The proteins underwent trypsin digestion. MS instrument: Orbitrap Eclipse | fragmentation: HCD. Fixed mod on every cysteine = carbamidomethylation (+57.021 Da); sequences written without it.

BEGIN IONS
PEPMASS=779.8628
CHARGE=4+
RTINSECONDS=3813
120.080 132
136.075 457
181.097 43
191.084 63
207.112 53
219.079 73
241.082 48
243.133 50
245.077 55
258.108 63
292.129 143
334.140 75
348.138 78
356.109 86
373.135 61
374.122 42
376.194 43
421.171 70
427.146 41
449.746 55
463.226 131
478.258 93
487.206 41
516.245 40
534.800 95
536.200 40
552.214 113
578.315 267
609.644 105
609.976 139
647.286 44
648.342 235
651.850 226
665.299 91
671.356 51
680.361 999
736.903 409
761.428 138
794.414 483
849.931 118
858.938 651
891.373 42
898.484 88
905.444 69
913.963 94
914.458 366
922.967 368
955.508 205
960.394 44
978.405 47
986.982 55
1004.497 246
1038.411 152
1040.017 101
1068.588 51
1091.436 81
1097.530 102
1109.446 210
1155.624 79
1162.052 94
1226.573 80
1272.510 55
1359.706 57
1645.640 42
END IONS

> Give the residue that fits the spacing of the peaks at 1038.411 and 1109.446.
The step is 71.035; alanine (A) has residue mass 71.037 and matches it.

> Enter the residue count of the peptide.
29 residues.

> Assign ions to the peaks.
376.194 [y4], 463.226 [y5], 648.342 [y7], 761.428 [y8], 898.484 [y9], 449.746 [y9(2+)], 955.508 [y10], 478.258 [y10(2+)], 1068.588 [y11], 534.800 [y11(2+)], 1155.624 [y12], 578.315 [y12(2+)], 651.850 [y13(2+)], 1359.706 [y14], 680.361 [y14(2+)], 736.903 [y15(2+)], 794.414 [y16(2+)], 858.938 [y17(2+)], 922.967 [y18(2+)], 1004.497 [y19(2+)], 1040.017 [y20(2+)], 1097.530 [y21(2+)], 1162.052 [y22(2+)], 1226.573 [y23(2+)], 219.079 [b2], 552.214 [b5], 665.299 [b6], 1038.411 [b9], 1109.446 [b10], 1272.510 [b11], 671.356 [y14-18(2+)], 849.931 [y17-18(2+)], 913.963 [y18-18(2+)], 914.458 [y18-17(2+)], 348.138 [b3-18], 647.286 [b6-18], 1091.436 [b10-18], 191.084 [a2], 243.133 [int EI], 245.077 [int ED], 258.108 [int QE], 292.129 [int YQ], 334.140 [int FGE], 356.109 [int EED-18], 373.135 [int QED], 374.122 [int EED], 421.171 [int YQE], 487.206 [int IEED], 536.200 [int YQED], 120.080 [Imm-F], 136.075 [Imm-Y]

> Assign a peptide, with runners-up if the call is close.
MSFGEIEEDAYQEDLGFSLGHLGKSGSGR
Confidence: confident

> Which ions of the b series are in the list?
b2, b5, b6, b9, b10 and b11.